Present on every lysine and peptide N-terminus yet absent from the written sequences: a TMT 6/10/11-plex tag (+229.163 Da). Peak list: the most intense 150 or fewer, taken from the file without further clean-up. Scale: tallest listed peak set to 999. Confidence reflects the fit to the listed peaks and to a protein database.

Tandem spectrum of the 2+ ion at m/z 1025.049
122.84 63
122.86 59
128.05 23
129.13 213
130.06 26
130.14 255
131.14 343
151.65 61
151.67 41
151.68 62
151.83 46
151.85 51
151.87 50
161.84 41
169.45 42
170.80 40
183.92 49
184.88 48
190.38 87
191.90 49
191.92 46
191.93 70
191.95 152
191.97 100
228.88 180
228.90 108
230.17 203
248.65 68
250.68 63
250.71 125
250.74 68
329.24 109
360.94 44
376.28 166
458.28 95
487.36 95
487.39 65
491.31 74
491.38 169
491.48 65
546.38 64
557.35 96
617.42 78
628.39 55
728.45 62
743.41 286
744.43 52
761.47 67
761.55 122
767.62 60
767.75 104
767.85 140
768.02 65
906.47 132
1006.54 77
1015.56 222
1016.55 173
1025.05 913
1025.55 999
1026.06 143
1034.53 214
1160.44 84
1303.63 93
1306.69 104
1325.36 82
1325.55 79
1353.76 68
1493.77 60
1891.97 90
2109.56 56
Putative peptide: VEVADYQPGDEAGIK
Reliability: 99%
PTMs: only the fixed ones; Theoretical neutral mass: 2048.0832 Da; Species: Lacticaseibacillus rhamnosus; Measured neutral mass: 2048.083 Da; Residues the ladder does not order: P8-D10, G13-I14
Ions assigned: 129.13 (reporter) | 130.14 (reporter) | 131.14 (reporter) | 230.17 (tag ion) | 329.24 (b1) | 376.28 (y1) | 458.28 (b2) | 546.38 (y3) | 557.35 (b3) | 617.42 (y4) | 628.39 (b4) | 728.45 (y5-H2O) | 743.41 (b5) | 906.47 (b6) | 1006.54 (a7) | 1015.56 (y8) | 1025.05 (parent²⁺) | 1025.55 (parent²⁺ isotope) | 1026.06 (parent²⁺ 2nd isotope) | 1034.53 (b7) | 1303.63 (b10) | 1306.69 (y10)

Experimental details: Sample: Lacticaseibacillus rhamnosus. Experimental condition: strain: BS-Pro-8 (KCTC 15876BP); material: bacterial vesicles (extracellular vesicles and cell-derived vesicles, pooled); method: TMT 6-plex, nano-LC C18, Orbitrap Exploris 480; tmt channels: extracellular vesicles and cell-derived vesicles. Protease used: trypsin. MS/MS fragmentation: HCD.